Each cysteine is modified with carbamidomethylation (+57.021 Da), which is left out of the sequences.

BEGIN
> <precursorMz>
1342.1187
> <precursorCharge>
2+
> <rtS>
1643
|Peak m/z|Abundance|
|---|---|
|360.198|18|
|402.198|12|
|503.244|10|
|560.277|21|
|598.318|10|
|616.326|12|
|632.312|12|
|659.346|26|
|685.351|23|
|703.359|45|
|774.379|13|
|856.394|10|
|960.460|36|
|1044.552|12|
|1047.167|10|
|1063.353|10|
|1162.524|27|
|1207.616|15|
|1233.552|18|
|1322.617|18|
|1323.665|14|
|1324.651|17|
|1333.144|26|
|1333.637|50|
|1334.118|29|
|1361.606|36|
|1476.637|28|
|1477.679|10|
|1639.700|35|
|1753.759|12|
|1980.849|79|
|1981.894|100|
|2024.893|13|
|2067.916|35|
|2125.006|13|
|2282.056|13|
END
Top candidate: AKSDTLSPMLYDQASDWDVAEANR - 0.99
Precursor error: -0.1 ppm; Explained intensity: 64%; Bonds covered: 14 of 23; Species: Myxococcus xanthus
Fragment annotation:
* 360.20 = y3
* 402.20 = b4
* 503.24 = b5
* 560.28 = y5
* 598.32 = b6-H2O
* 616.33 = b6
* 659.35 = y6
* 685.35 = b7-H2O
* 703.36 = b7
* 774.38 = y7
* 960.46 = y8
* 1044.55 = b10
* 1162.52 = y10
* 1207.62 = b11
* 1233.55 = y11
* 1322.62 = b12
* 1361.61 = y12
* 1476.64 = y13
* 1639.70 = y14
* 1980.85 = y17
* 2024.89 = b18
* 2067.92 = y18
* 2282.06 = y20

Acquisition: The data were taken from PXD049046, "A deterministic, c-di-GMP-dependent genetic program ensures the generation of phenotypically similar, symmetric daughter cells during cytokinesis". Taxonomy: Myxococcus xanthus. Proteins were digested with trypsin. Fragmentation by HCD; spectra measured on Orbitrap Exploris 480.